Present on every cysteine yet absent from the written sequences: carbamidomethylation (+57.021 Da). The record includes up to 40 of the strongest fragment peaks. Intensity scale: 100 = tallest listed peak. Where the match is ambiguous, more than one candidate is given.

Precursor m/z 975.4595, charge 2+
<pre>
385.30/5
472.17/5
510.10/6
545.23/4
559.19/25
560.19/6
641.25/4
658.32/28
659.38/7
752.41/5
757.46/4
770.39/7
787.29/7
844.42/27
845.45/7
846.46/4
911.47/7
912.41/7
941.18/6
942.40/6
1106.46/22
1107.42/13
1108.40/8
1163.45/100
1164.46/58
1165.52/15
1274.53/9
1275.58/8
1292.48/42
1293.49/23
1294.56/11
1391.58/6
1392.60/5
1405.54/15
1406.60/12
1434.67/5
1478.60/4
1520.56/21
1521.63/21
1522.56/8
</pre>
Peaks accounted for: 385.30 [y3 +TEK[Label:13C(6)15N(2)]] | 472.17 [y4 +S] | 559.19 [y5 +S] | 757.46 [y7 +VV] | 844.42 [y8 +S] | 1106.46 [y10 +FD] | 1163.45 [y11 +G] | 1405.54 [y13 +LE] | 1520.56 [y14 +D] | 545.23 [b5] | 787.29 [b7 +LE] | 1391.58 [b13] | 1478.60 [b14 +S] | 942.40 [y9-NH3] | 770.39 [b7-NH3] | 658.32 [y6 or b6] | 1274.53 [y12-H2O or b12-H2O] | 1292.48 [y12 or b12] | 560.19 [y5 isotope] | 845.45 [y8 isotope] | 1107.42 [y10 isotope] | 1164.46 [y11 isotope] | 1392.60 [b13 isotope] | 1406.60 [y13 isotope] | 1521.63 [y14 isotope]
What it could be: {"SNDIDLEGFDSVVSSTEK[Label:13C(6)15N(2)]": 0.99}
Mods: a heavy SILAC label on K18 | Molecular formula: C75[13C]6H128N18[15N]2O35 | Precursor error: +2.6 ppm | Explained intensity: 79% | Cleavages seen: 9 of 17 | Protein match: SH3 domain-containing kinase-binding protein 1 (SH3KBP1, Q96B97)

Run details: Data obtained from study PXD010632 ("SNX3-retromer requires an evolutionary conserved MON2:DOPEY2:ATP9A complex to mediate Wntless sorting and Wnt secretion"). In terms of species, the sample is from Homo sapiens. SILAC-labelled (light/medium/heavy) RPE-1 cells lysed in NP40 buffer; GFP nanotrap immunoisolation; pooled beads eluted in LDS buffer; SDS-PAGE separation; LC-MS/MS on LTQ Orbitrap Velos. The sample: strain: RPE-1; material: cell lysate; extract: GFP nanotrap immunoprecipitation; silac channels: GFP (light), GFP-SNX3 (medium), GFP-SNX12 (heavy). Protease: trypsin. Instrument = LTQ Orbitrap Velos; fragmentation = CID. Expect fragment mass errors of up to 0.5 m/z.